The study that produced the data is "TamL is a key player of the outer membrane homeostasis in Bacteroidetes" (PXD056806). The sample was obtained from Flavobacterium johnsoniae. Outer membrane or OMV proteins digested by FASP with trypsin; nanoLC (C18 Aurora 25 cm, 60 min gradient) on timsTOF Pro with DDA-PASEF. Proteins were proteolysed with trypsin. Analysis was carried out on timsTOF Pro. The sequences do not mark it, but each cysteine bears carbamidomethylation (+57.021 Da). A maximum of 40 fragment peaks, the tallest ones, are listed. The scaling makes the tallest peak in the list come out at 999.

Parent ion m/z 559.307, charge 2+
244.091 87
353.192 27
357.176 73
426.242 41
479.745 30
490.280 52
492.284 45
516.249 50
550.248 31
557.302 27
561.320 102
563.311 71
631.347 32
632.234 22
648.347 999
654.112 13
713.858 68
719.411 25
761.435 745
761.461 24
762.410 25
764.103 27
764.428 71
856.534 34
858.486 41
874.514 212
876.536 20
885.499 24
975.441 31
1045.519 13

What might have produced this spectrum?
{"DGAILSAMIAR": 0.99}

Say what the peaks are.
- b3, 244.09
- b4, 357.18
- y4, 490.28
- b6, 557.30
- y5, 561.32
- y6, 648.35
- y7, 761.44
- y8, 874.51